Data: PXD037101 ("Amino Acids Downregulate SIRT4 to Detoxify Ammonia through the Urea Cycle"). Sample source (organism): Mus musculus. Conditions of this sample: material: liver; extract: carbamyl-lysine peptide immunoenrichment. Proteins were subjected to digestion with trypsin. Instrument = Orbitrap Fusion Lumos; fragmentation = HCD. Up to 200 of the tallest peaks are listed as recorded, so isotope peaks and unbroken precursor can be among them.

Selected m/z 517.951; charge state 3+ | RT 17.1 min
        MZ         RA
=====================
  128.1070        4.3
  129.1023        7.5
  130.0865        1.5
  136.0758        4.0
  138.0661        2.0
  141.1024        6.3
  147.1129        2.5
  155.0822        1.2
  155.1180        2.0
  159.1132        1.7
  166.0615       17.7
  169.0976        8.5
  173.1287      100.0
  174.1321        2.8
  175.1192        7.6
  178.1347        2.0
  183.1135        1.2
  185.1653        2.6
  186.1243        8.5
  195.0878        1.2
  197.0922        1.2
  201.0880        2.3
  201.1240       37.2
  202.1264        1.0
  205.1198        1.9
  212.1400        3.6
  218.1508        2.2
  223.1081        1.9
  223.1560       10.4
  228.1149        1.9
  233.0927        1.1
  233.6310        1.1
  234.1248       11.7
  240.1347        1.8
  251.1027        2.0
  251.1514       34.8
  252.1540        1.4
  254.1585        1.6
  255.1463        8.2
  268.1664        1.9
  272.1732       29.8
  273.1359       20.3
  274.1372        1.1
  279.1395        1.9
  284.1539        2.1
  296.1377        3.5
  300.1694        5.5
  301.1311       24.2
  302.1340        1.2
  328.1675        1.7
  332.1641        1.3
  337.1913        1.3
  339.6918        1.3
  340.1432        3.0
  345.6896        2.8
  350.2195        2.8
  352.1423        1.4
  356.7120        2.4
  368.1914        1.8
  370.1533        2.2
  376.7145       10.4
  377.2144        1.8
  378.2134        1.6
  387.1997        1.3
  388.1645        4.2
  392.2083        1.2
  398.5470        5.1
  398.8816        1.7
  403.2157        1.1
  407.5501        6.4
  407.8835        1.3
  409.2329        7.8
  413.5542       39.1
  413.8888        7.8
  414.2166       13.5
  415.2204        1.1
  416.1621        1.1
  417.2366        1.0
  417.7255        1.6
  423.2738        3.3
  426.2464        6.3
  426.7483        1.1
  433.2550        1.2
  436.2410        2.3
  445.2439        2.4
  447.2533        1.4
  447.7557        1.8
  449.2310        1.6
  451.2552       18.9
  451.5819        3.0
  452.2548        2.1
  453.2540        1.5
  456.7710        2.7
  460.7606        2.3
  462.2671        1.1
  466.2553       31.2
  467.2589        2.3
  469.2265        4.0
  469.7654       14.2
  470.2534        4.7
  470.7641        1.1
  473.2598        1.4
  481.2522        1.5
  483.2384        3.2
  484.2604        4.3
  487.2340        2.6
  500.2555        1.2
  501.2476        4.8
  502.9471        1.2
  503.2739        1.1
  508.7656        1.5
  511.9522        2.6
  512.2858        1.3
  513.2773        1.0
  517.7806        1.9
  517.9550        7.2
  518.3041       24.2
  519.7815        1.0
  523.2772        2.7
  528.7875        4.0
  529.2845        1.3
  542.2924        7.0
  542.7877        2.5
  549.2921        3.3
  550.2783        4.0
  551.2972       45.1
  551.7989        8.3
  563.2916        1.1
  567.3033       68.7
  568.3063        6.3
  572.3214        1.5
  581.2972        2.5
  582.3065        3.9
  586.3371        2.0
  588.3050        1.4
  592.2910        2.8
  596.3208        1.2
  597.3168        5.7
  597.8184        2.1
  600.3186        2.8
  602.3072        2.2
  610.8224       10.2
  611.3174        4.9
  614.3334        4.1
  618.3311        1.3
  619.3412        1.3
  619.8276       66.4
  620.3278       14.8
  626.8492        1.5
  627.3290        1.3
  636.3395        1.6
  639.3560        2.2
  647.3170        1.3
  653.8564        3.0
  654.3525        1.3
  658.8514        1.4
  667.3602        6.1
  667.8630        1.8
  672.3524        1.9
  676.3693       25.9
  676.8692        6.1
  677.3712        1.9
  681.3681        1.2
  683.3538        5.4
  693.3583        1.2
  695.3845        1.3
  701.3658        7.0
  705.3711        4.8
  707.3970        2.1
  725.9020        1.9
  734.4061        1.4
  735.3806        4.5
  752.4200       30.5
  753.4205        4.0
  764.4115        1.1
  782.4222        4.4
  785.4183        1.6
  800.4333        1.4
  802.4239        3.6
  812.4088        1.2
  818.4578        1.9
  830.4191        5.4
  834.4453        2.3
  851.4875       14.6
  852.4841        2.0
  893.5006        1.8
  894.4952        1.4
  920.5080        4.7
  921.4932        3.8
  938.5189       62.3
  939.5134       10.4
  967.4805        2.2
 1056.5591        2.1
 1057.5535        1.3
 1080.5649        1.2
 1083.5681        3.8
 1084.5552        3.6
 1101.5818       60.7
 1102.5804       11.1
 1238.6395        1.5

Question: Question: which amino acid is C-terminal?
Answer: Arginine, symbol R.

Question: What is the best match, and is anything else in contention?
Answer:
1. TVIHYSVK[Carbamidomethyl]TGHPR 90%

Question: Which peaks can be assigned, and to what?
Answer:
y1	175.1192
y2	272.1732
y3	409.2329
y3^2	205.1198
y4	466.2553
y4^2	233.6310
y5	567.3033
y5^2	284.1539
y6	752.4200
y6^2	376.7145
y7	851.4875
y7^2	426.2464
y8	938.5189
y8^2	469.7654
y9	1101.5818
y9^2	551.2972
y10	1238.6395
y10^2	619.8276
y10^3	413.5542
y11^2	676.3693
y12^2	725.9020
b2	201.1240
b5	614.3334
b6	701.3658
b7	800.4333
b10^2	572.3214
y2-NH3	255.1463
y3-NH3	392.2083
y4-NH3	449.2310
y5-H2O	549.2921
y5-NH3	550.2783
y6-H2O	734.4061
y8-H2O	920.5080
y8-NH3	921.4932
y8-H2O^2	460.7606
y9-H2O	1083.5681
y9-NH3	1084.5552
y9-H2O^2	542.2924
y10-H2O^2	610.8224
y11-H2O^2	667.3602
b2-H2O	183.1135
b4-H2O	433.2550
b5-H2O	596.3208
b6-H2O	683.3538
b7-H2O	782.4222
a2	173.1287
a5	586.3371
precursor-H2O^3	511.9522
precursor^3	517.9550
GH internal	195.0878
YS-CO internal	223.1081
IH-CO internal	223.1560
YS-H2O internal	233.0927
YS internal	251.1027
IH internal	251.1514
HY-CO internal	273.1359
TGH internal	296.1377
HY internal	301.1311
VIH internal	350.2195
HYS-H2O internal	370.1533
HYS internal	388.1645
IHY internal	414.2166
K[Carbamidomethyl]TGH internal	481.2522
HYSV internal	487.2340
IHYS internal	501.2476
imm(Y)	136.0758
a2 M+1	174.1321
b2 M+1	202.1264
IH internal M+1	252.1540
HY-CO internal M+1	274.1372
HY internal M+1	302.1340
y6^2 M+1	377.2144
y10^3 M+1	413.8888
IHY internal M+1	415.2204
y7^2 M+1	426.7483
y4 M+1	467.2589
precursor-H2O^3 M+1	512.2858
y9^2 M+1	551.7989
y5 M+1	568.3063
y10^2 M+1	620.3278
y11-H2O^2 M+1	667.8630
y11^2 M+1	676.8692
y11^2 M+2	677.3712
y6 M+1	753.4205
y7 M+1	852.4841
y9 M+1	1102.5804